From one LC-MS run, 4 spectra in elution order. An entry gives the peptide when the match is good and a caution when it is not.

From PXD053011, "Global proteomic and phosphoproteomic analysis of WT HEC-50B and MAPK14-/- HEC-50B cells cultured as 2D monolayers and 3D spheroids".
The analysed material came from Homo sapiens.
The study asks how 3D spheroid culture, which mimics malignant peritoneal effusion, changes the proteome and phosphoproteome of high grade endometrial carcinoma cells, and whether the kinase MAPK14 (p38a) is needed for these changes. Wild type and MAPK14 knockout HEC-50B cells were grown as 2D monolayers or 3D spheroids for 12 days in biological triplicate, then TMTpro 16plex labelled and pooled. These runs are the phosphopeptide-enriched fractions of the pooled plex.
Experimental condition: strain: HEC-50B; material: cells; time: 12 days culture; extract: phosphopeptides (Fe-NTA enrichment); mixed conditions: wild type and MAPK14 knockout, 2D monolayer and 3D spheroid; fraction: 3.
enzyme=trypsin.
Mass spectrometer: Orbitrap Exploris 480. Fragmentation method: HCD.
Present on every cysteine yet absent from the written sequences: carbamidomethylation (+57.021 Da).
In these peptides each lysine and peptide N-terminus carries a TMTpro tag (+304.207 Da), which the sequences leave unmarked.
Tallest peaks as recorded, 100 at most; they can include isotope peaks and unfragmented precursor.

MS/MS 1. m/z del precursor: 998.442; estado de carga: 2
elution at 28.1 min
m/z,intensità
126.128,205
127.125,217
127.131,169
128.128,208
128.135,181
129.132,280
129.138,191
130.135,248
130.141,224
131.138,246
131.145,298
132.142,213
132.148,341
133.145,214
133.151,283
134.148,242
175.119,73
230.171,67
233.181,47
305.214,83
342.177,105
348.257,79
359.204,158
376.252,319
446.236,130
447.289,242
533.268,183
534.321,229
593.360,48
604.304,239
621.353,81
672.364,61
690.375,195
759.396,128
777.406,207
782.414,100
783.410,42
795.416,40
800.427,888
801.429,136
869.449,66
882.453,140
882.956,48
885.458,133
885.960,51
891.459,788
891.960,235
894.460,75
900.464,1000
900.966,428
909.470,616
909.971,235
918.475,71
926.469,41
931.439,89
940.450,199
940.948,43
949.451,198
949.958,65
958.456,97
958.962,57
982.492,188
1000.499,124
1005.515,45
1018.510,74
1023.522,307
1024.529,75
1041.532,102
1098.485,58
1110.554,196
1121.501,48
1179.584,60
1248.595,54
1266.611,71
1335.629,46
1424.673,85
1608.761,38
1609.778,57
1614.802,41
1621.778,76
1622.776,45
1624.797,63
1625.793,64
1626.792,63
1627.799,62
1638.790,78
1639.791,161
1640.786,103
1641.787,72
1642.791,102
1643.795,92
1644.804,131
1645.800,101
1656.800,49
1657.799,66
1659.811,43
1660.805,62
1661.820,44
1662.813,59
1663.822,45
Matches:
1. AASSSS(ph)PGS(ph)PVASSPSR: 60%
2. AASSS(ph)SPGS(ph)PVASSPSR: 35%
The fragments leave the site open.
Marked peaks, assuming the first:
126.128 → reporter ion
127.125 → reporter ion
127.131 → reporter ion
128.128 → reporter ion
128.135 → reporter ion
129.132 → reporter ion
129.138 → reporter ion
130.135 → reporter ion
130.141 → reporter ion
131.138 → reporter ion
131.145 → reporter ion
132.142 → reporter ion
132.148 → reporter ion
133.145 → reporter ion
133.151 → reporter ion
134.148 → reporter ion
175.119 → y1
305.214 → cleaved tag
342.177 → y3-NH3
348.257 → a1
359.204 → y3
376.252 → b1
446.236 → y4
447.289 → b2
533.268 → y5
534.321 → b3
593.360 → a4
604.304 → y6
621.353 → b4
690.375 → b5-H2O
777.406 → b6-H3PO4
782.414 → y8-H2O
800.427 → y8
801.429 → y8 isotope
869.449 → y9-H3PO4
926.469 → y10-H3PO4
949.451 → precursor-H3PO4(2+)
949.958 → precursor-H3PO4(2+) isotope
1023.522 → y11-H3PO4
1024.529 → y11-H3PO4 isotope
1098.485 → b9-H3PO4
1121.501 → y11

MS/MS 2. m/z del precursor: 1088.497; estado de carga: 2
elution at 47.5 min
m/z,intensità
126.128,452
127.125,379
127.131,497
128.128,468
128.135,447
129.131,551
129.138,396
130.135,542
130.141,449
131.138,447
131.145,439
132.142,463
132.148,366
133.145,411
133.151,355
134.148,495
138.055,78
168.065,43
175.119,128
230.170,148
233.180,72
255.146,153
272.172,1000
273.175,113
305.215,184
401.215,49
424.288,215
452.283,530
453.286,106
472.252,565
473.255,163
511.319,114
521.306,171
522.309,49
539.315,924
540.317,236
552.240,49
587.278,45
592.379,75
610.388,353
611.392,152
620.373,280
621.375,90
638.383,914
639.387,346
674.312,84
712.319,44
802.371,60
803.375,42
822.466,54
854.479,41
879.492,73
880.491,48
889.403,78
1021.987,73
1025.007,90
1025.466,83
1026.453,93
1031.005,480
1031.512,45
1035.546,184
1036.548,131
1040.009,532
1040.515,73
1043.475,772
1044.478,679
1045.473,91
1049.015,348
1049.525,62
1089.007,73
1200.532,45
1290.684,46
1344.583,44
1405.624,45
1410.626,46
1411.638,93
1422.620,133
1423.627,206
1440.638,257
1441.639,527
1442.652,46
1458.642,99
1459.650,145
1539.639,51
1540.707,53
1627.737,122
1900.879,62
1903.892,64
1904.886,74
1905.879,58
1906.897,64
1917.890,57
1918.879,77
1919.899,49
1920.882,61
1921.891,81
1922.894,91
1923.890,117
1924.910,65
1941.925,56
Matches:
1. FSVPSGSS(ph)PGSQSDAEPR: 99%
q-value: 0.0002
Marked peaks:
126.128 → reporter ion
127.125 → reporter ion
127.131 → reporter ion
128.128 → reporter ion
128.135 → reporter ion
129.131 → reporter ion
129.138 → reporter ion
130.135 → reporter ion
130.141 → reporter ion
131.138 → reporter ion
131.145 → reporter ion
132.142 → reporter ion
132.148 → reporter ion
133.145 → reporter ion
133.151 → reporter ion
134.148 → reporter ion
175.119 → y1
255.146 → y2-NH3
272.172 → y2
273.175 → y2 isotope
305.215 → cleaved tag
401.215 → y3
424.288 → a1
452.283 → b1
453.286 → b1 isotope
472.252 → y4
473.255 → y4 isotope
511.319 → a2
521.306 → b2-H2O
522.309 → b2-H2O isotope
539.315 → b2
540.317 → b2 isotope
587.278 → y5
610.388 → a3
611.392 → a3 isotope
620.373 → b3-H2O
621.375 → b3-H2O isotope
638.383 → b3
639.387 → b3 isotope
674.312 → y6
802.371 → y7
803.375 → y7 isotope
822.466 → b5
879.492 → b6
880.491 → b6 isotope
889.403 → y8
1025.466 → y10-H2O
1026.453 → y10-NH3
1035.546 → b8-H3PO4
1036.548 → b8-H3PO4 isotope
1043.475 → y10
1044.478 → y10 isotope
1045.473 → y10 2nd isotope
1440.638 → y15-H3PO4
1903.892 → b17-H3PO4
1904.886 → b17-H3PO4 isotope
1905.879 → b17-H3PO4 2nd isotope
1906.897 → b17-H3PO4 3rd isotope

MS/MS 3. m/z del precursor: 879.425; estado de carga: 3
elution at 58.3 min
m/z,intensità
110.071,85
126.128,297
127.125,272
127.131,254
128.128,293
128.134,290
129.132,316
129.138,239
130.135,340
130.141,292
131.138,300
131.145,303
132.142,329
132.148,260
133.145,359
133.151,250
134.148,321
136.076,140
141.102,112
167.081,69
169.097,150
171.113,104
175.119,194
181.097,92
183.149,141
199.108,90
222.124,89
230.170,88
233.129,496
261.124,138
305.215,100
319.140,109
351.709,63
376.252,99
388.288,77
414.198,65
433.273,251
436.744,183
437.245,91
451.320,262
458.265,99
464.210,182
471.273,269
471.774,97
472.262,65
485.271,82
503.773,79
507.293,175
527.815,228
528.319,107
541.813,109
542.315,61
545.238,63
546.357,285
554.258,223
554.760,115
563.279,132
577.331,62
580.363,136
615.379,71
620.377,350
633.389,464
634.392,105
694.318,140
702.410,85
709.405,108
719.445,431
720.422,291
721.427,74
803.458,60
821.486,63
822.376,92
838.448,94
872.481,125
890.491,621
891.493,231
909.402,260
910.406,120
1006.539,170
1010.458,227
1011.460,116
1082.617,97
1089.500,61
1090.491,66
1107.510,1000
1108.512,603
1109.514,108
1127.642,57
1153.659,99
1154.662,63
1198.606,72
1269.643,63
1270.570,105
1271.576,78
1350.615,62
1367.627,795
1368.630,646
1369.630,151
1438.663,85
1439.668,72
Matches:
1. QLSSTS(ph)PLAPYPTSQMVSSDR: 70%
2. QLSST(ph)SPLAPYPTSQMVSSDR: 20%
3. QLSS(ph)TSPLAPYPTSQMVSSDR: 5%
The fragments leave the site open.
Marked peaks, assuming the first:
126.128 → reporter ion
127.125 → reporter ion
127.131 → reporter ion
128.128 → reporter ion
128.134 → reporter ion
129.132 → reporter ion
129.138 → reporter ion
130.135 → reporter ion
130.141 → reporter ion
131.138 → reporter ion
131.145 → reporter ion
132.142 → reporter ion
132.148 → reporter ion
133.145 → reporter ion
133.151 → reporter ion
134.148 → reporter ion
136.076 → immonium Y
141.102 → int(AP-CO)
169.097 → int(AP)
171.113 → int(PT-CO)
175.119 → y1
181.097 → int(PT-H2O)
199.108 → int(PT)
233.129 → int(PY-CO)
261.124 → int(PY)
305.215 → cleaved tag
414.198 → int(PTSQ)
433.273 → b1
464.210 → y4
545.238 → int(PTSQM)
546.357 → b2
554.258 → y10(2+)
554.760 → y10(2+) isotope
563.279 → y5
615.379 → b3-H2O
633.389 → b3
634.392 → b3 isotope
694.318 → y6
702.410 → b4-H2O
720.422 → b4
721.427 → b4 isotope
803.458 → b5-H2O
822.376 → y7
890.491 → b6-H3PO4
891.493 → b6-H3PO4 isotope
909.402 → y8
910.406 → y8 isotope
1010.458 → y9
1011.460 → y9 isotope
1089.500 → y10-H2O
1090.491 → y10-NH3
1107.510 → y10
1108.512 → y10 isotope
1109.514 → y10 2nd isotope
1198.606 → b8
1269.643 → b9
1270.570 → y11
1271.576 → y11 isotope
1367.627 → y12
1368.630 → y12 isotope
1369.630 → y12 2nd isotope
1438.663 → y13
1439.668 → y13 isotope

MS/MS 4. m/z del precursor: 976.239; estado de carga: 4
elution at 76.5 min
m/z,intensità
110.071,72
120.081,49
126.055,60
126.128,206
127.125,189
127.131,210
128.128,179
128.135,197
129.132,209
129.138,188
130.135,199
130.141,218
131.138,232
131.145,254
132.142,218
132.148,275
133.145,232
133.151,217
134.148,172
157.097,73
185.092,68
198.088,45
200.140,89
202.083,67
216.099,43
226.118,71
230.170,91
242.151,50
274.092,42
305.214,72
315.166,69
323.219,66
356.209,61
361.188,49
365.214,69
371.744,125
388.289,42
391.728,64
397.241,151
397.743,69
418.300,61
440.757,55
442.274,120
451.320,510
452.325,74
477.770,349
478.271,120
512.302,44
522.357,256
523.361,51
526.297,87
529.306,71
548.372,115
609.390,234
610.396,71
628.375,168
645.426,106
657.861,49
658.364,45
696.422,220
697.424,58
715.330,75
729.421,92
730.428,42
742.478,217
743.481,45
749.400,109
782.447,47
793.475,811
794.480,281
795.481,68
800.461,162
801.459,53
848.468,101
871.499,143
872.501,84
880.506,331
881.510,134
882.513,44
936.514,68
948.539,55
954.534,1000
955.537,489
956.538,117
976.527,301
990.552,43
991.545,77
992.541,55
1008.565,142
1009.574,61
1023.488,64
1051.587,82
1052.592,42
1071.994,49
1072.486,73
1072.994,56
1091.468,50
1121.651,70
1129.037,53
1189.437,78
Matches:
1. HSVTAAT(ph)PPPS(ph)PTSGESGDLLSNLLQSPSSAK: 60%
2. HSVTAAT(ph)PPPSPTS(ph)GESGDLLSNLLQSPSSAK: 15%
3. HSVTAAT(ph)PPPSPTSGES(ph)GDLLSNLLQSPSSAK: 15%
4. HSVTAAT(ph)PPPSPT(ph)SGESGDLLSNLLQSPSSAK: 5%
The fragments leave the site open.
Marked peaks, assuming the first:
110.071 → immonium H
126.128 → reporter ion
127.125 → reporter ion
127.131 → reporter ion
128.128 → reporter ion
128.135 → reporter ion
129.132 → reporter ion
129.138 → reporter ion
130.135 → reporter ion
130.141 → reporter ion
131.138 → reporter ion
131.145 → reporter ion
132.142 → reporter ion
132.148 → reporter ion
133.145 → reporter ion
133.151 → reporter ion
134.148 → reporter ion
157.097 → int(SP-CO)
185.092 → int(SP)
198.088 → int(QS-H2O)
202.083 → int(SN)
216.099 → int(QS)
242.151 → int(LQ)
305.214 → cleaved tag
315.166 → int(LSN)
356.209 → b4-H2O(2+)
365.214 → b4(2+)
391.728 → b5-H2O(2+)
397.241 → y5(2+)
397.743 → y5(2+) isotope
440.757 → y6(2+)
442.274 → b1
451.320 → y1
452.325 → y1 isotope
477.770 → b7-H3PO4(2+)
478.271 → b7-H3PO4(2+) isotope
522.357 → y2
523.361 → y2 isotope
526.297 → b8-H3PO4(2+)
529.306 → b2
609.390 → y3
610.396 → y3 isotope
628.375 → b3
696.422 → y4
697.424 → y4 isotope
729.421 → b4
730.428 → b4 isotope
782.447 → b5-H2O
793.475 → y5
794.480 → y5 isotope
795.481 → y5 2nd isotope
800.461 → b5
801.459 → b5 isotope
871.499 → b6
872.501 → b6 isotope
880.506 → y6
881.510 → y6 isotope
882.513 → y6 2nd isotope
954.534 → b7-H3PO4
955.537 → b7-H3PO4 isotope
956.538 → b7-H3PO4 2nd isotope
990.552 → y7-H2O
991.545 → y7-NH3
992.541 → y7-NH3 isotope
1008.565 → y7
1009.574 → y7 isotope
1051.587 → b8-H3PO4
1052.592 → b8-H3PO4 isotope
1071.994 → b19-H3PO4(2+)
1072.486 → b19-H3PO4(2+) isotope
1072.994 → b19-H3PO4(2+) 2nd isotope
1121.651 → y8